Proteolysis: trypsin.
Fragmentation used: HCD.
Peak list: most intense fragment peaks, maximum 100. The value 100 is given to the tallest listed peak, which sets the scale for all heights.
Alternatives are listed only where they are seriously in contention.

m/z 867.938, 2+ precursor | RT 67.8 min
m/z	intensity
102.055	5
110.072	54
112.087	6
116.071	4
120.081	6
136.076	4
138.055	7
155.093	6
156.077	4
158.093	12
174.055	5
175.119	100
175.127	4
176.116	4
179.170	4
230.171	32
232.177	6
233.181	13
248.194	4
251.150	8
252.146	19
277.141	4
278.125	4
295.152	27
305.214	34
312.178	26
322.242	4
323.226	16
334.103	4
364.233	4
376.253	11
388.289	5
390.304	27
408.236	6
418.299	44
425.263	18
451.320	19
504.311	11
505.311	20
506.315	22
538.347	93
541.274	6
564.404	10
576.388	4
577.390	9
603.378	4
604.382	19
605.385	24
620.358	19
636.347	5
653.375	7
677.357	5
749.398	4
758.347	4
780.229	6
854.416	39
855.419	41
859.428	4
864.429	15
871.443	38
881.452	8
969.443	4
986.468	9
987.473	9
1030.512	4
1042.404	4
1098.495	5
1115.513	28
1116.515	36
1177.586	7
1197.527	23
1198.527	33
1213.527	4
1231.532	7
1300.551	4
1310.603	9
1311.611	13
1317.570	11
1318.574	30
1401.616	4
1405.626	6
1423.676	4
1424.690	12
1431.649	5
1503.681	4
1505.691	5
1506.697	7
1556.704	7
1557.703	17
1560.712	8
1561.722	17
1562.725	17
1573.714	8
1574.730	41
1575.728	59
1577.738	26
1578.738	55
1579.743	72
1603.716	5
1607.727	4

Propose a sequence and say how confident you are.
[TMTpro]-ISDEDW[Dioxidation]DIIHR
Conf.: 0.90

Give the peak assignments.
- 175.119: y1
- 538.347: y4
- 110.072: imm(H)
- 418.299: b1
- 855.419: y6-NH3 isotope
- 854.416: y6-NH3
- 871.443: y6
- 1116.515: y8 isotope
- 305.214: cleaved tag
- 1198.527: b7 isotope
- 1115.513: y8
- 295.152: y2-NH3
- 390.304: a1
- 312.178: y2
- 1197.527: b7
- 620.358: b3
- 425.263: y3
- 864.429: b5
- 1311.611: b8 isotope
- 158.093: y1-NH3
- 1317.570: y10
- 1310.603: b8
- 987.473: y7 isotope
- 986.468: y7
- 653.375: y5
- 112.087: imm(R-NH3)
- 408.236: y3-NH3
- 1098.495: y8-NH3
- 102.055: imm(E)
- 636.347: y5-NH3
- 859.428: prec-NH3++
- 749.398: b4
- 364.233: IIH internal
- 969.443: y7-NH3
- 1300.551: y10-NH3

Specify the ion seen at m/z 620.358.
The signal at m/z 620.358 is annotated b3: the first 3 residues (ISD), charge 1+.